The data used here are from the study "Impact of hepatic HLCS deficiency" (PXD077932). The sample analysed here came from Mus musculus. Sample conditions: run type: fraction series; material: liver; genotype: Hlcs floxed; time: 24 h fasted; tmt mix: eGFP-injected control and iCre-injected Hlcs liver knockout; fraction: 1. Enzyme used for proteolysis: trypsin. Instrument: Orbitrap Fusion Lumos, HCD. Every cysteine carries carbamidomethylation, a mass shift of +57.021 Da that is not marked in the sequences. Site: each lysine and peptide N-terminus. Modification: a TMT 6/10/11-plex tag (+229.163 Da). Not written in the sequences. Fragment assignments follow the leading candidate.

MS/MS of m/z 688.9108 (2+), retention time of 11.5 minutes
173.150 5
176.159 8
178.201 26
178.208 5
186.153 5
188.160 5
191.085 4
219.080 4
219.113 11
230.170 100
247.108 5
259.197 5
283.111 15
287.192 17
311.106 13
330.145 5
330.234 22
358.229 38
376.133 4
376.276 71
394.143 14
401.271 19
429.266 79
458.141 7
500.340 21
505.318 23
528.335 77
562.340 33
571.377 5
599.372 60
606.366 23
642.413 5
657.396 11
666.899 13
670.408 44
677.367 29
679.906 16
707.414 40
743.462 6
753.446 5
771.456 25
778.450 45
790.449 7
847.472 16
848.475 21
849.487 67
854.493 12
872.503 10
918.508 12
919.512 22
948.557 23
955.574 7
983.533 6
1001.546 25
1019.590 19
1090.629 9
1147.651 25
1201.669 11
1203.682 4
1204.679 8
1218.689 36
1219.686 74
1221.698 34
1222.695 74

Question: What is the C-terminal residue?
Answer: K, lysine.

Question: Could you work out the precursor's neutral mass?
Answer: M = (m/z − 1.00728) × 2 = 1375.807 Da.

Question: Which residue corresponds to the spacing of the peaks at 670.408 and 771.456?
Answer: Spacing 101.048 -> threonine (T), residue mass 101.048.

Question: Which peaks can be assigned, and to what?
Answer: y1 at 376.276, y2 at 505.318, y3 at 606.366, y4 at 707.414, y5 at 778.450, y6 at 849.487, y7 at 948.557, y8 at 1019.590, y9 at 1090.629, b1 at 287.192, b2 at 358.229, b3 at 429.266, b4 at 528.335, b5 at 599.372, b6 at 670.408, b7 at 771.456, b8 at 872.503, b9 at 1001.546, b7-H2O at 753.446, b8-H2O at 854.493, b9-H2O at 983.533, a1 at 259.197, a2 at 330.234, a3 at 401.271, a4 at 500.340, a5 at 571.377, a6 at 642.413, a7 at 743.462, p-H2O++ at 679.906, tag ion at 230.170

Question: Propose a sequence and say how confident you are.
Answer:
1. GAAVAATTEK - confident

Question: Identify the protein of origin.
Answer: Ferrochelatase, mitochondrial (Fech, P22315), residues 39 to 48.